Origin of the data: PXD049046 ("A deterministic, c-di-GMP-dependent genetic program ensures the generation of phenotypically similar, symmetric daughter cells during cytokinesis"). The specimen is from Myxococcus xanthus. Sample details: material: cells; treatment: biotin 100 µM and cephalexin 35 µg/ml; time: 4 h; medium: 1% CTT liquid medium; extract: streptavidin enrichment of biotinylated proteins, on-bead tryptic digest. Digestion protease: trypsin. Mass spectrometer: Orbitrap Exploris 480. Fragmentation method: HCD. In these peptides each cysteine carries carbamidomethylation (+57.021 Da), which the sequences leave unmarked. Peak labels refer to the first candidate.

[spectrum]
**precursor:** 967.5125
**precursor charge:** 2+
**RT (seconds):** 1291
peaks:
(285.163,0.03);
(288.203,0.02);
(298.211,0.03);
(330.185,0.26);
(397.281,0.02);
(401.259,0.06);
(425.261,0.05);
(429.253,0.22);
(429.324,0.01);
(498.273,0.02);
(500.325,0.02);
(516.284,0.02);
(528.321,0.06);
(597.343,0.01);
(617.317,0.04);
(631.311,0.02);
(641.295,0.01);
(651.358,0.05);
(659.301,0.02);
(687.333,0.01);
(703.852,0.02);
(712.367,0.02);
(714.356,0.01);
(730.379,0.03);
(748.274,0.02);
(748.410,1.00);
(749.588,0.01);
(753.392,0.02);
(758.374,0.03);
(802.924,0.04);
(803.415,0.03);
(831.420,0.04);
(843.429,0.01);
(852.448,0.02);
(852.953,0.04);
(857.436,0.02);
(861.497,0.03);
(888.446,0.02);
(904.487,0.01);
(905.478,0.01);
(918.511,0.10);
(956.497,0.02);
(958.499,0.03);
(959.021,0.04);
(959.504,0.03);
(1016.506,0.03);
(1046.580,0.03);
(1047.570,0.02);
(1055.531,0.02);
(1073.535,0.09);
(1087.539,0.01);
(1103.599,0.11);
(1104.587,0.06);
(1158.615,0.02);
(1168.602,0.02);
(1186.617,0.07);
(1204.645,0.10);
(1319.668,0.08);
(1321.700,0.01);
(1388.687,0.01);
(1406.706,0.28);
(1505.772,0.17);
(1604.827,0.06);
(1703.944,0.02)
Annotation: 288.203: y2; 425.261: y3; 651.358: y5; 748.410: y6; 861.497: y7; 918.511: y8; 1046.580: y9; 1103.599: y10; 1204.645: y11; 1319.668: y12; 1406.706: y13; 703.852: y13^2; 1505.772: y14; 753.392: y14^2; 1604.827: y15; 802.924: y15^2; 852.448: y16^2; 330.185: b3; 429.253: b4; 528.321: b5; 730.379: b7; 831.420: b8; 888.446: b9; 1016.506: b10; 1073.535: b11; 1186.617: b12; 1388.687: y13-H2O; 597.343: b6-H2O; 712.367: b7-H2O; 1055.531: b11-H2O; 1168.602: b12-H2O; 401.259: a4; 500.325: a5; 1158.615: a12; 958.499: p-H2O^2; 298.211: internal VVV; 852.953: y16^2+i
Putative peptide: VMVVVSDTGQGIPPEHLR
Match probability: 99%
Chemical formula: C84H140N24O26S
Monoisotopic mass: 1933.0091 Da
Error: +0.7 ppm
Backbone bonds with an ion: 14 of 17
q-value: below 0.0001
Taxon: Myxococcus xanthus
Observed mass: 1933.010 Da
Order not fixed by the main ion series: V1-M2, P14-E15, L17-R18